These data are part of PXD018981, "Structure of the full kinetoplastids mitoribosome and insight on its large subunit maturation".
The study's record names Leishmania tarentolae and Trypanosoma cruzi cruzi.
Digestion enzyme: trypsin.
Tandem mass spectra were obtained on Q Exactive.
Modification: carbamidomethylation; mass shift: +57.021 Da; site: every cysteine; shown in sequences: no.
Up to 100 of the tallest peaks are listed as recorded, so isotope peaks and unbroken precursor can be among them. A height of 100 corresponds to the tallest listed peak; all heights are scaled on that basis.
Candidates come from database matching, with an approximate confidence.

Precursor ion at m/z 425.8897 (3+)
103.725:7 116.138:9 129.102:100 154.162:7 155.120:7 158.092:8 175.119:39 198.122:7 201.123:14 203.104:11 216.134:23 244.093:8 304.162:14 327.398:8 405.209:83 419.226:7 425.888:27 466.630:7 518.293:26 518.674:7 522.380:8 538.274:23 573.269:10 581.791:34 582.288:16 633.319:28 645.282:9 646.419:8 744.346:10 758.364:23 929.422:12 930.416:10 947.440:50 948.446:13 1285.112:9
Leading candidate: LSKGEQDLTER 0.99
Molecular formula: C52H90N16O21
Monoisotopic mass: 1274.6466 Da
Error: +0.5 ppm
Intensity explained: 69%
Backbone bonds with an ion: 8 of 10
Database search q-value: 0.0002
Precursor neutral mass: 1274.647 Da
Order taken from the database: G4-Q6
Identified fragments: y1-NH3 158.092; y1 175.119; internal-SK-H2O 198.122; b2 201.123; internal-SK 216.134; internal-QD 244.093; y2 304.162; y3 405.209; prec+++ 425.888; y4 518.293; y9++ 538.274; y10-NH3++ 573.269; y10++ 581.791; y10++ isotope 582.288; y5 633.319; y6-NH3 744.346; b7 758.364; y8-H2O 929.422; y8 947.440; y8 isotope 948.446